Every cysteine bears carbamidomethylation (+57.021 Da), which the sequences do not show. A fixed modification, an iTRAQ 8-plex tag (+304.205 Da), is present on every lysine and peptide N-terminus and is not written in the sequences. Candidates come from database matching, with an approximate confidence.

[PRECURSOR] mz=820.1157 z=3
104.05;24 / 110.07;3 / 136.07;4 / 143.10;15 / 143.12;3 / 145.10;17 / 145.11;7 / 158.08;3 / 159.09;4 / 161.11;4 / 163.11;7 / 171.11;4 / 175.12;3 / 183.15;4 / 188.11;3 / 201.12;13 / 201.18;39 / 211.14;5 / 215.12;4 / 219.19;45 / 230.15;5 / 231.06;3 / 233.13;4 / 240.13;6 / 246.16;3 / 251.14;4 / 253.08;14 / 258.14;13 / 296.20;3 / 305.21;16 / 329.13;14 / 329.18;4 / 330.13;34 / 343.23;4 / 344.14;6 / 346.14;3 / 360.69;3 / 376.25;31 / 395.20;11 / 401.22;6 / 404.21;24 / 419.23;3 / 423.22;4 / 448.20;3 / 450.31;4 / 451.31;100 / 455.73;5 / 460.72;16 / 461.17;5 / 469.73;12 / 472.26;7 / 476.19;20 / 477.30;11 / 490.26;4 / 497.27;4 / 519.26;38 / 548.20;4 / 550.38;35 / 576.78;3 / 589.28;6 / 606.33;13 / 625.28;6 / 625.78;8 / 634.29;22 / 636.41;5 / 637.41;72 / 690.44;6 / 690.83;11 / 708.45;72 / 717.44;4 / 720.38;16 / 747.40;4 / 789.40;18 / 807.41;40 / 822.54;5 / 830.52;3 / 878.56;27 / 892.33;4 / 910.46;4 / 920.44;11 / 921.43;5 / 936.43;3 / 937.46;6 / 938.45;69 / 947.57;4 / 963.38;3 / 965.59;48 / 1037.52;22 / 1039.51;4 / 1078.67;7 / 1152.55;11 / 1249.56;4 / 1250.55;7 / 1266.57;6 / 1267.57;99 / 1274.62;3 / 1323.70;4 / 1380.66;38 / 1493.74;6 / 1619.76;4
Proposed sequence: ATENSMVDDLISGIASVK (99%)
Modified residues: only the fixed ones
Precursor mass error: +0.3 ppm
Share of listed intensity explained: 64%
Backbone bonds with an ion: 16 of 17
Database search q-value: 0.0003
Protein match: Putative ensconsin-like isoform X8 (C7M84_022776, A0A423U5T5)
Location: 710-727
Organism: Penaeus vannamei
Precursor neutral mass: 2457.325 Da
Order taken from the database: G13-I14
Assigned peaks:
104.05 imm. M
171.11 int GI
201.12 int IS
231.06 int DD
240.13 int ISG-H2O
258.14 int ISG
305.21 cleaved tag
330.13 int VDD
344.14 int DDL
346.14 int MVD
376.25 b(1)
451.31 y(1)
461.17 int MVDD
477.30 b(2)
550.38 y(2)
606.33 b(3)
637.41 y(3)
690.44 y(4)-H2O
708.45 y(4)
720.38 b(4)
789.40 b(5)-H2O
807.41 b(5)
878.56 y(6)
910.46 a(6)
920.44 b(6)-H2O
921.43 b(6)-NH3
938.45 b(6)
947.57 y(7)-H2O
965.59 y(7)
1037.52 b(7)
1078.67 y(8)
1152.55 b(8)
1249.56 b(9)-H2O
1250.55 b(9)-NH3
1267.57 b(9)
1380.66 b(10)
1493.74 b(11)

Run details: The sample comes from Penaeus vannamei. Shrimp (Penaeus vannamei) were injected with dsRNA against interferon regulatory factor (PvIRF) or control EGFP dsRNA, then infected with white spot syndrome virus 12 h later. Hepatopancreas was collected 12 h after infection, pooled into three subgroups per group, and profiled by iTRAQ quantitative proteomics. Hepatopancreas protein extraction, iTRAQ labelling of pooled subgroups (3 per group), LC-MS/MS on a Q Exactive HF. Sample details: material: hepatopancreas; treatment: white spot syndrome virus infection; time: 12 h post infection. Cleaved with trypsin. Analysis was carried out on Q Exactive HF.